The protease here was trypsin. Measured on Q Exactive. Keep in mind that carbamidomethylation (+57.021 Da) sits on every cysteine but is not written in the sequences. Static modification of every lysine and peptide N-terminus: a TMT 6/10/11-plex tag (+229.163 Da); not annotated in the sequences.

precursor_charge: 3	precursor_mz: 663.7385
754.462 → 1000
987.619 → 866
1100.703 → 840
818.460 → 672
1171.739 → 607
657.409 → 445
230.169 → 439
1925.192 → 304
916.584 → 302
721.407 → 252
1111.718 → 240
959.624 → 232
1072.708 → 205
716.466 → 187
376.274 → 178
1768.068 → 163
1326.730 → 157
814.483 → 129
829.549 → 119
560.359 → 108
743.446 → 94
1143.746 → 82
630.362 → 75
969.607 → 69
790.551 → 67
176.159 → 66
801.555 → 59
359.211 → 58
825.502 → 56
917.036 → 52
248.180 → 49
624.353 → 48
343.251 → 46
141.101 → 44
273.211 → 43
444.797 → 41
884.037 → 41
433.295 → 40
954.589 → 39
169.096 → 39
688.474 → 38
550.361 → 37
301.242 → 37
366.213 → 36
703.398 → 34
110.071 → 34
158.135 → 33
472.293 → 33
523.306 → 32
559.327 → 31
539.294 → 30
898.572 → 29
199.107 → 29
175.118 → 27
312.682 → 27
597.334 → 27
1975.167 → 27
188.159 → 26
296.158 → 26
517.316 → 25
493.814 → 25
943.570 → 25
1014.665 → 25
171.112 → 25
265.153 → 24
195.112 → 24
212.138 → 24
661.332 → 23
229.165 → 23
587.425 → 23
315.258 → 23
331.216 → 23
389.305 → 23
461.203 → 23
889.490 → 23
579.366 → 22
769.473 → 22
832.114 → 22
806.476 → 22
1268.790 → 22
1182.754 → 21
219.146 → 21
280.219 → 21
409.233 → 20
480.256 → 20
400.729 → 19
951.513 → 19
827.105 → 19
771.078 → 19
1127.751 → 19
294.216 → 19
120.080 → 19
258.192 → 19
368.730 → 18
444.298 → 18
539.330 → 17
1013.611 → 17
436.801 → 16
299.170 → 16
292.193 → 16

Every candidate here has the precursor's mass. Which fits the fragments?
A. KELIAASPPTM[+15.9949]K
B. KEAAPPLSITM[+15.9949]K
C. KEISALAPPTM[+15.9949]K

KEISALAPPTM[+15.9949]K, labeled C. Looking at matched b and y ions, we get 12 for A, 7 for B and 16 for C.

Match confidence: 99%
Marked peaks:
754.462	y5-CH4SO
987.619	b5
1100.703	b6
818.460	y5
1171.739	b7
657.409	y4-CH4SO
230.169	intact tag
916.584	b4
721.407	y4
959.624	a5
1072.708	a6
716.466	b2
376.274	y1
829.549	b3
560.359	y3-CH4SO
1143.746	a7
969.607	b5-H2O
801.555	a3
825.502	y6-CH4SO
624.353	y3
141.101	internal AP-CO
169.096	internal AP
688.474	a2
703.398	y4-H2O
523.306	y2
898.572	b4-H2O
199.107	internal PT
312.682	y3^2
296.158	internal PPT
171.112	internal PT-CO
195.112	internal PP
587.425	b1
889.490	y6
1268.790	b8
400.729	y5-H2O^2
294.216	b1^2